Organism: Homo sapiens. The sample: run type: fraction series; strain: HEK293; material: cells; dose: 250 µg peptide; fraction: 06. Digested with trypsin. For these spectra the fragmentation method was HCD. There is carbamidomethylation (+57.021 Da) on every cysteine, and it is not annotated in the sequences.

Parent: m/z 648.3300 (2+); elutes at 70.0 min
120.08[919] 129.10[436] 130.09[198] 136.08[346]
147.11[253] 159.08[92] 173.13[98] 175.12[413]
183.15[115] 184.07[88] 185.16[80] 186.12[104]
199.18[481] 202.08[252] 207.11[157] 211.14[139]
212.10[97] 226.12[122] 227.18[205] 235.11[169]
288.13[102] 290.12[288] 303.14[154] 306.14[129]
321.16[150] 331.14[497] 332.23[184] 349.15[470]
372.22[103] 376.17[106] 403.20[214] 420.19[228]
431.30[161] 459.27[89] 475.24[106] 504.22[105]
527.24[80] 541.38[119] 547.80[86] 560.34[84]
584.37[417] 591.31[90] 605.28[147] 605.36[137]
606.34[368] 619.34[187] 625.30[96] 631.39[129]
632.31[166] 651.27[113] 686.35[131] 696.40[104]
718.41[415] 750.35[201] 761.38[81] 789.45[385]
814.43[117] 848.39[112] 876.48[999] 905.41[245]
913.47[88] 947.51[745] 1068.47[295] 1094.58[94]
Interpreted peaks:
147.11	y1
332.23	y3
431.30	y4
560.34	y5
718.41	y7
789.45	y8
876.48	y9
947.51	y10
1094.58	y11
547.80	y11^2
591.31	y12^2
202.08	b2
349.15	b3
420.19	b4
129.10	y1-18
130.09	y1-17
184.07	b2-18
331.14	b3-18
321.16	a3
159.08	internal-AS
186.12	internal-GK
207.11	internal-SF-28
235.11	internal-SF
288.13	internal-SFA-18
306.14	internal-SFA
120.08	F immonium
First choice: (carb)-ASFASASAEVGKK - 0.99
Molecular formula: C55H90N16O20
Calculated monoisotopic mass: 1294.6517 Da
Bonds covered: 10 of 12
Source protein: Ribosomal RNA-processing protein 8 (RRP8, O43159)
Species: Homo sapiens
Neutral mass: 1294.645 Da
Stretches of unproven order: S7-A8, G11-K12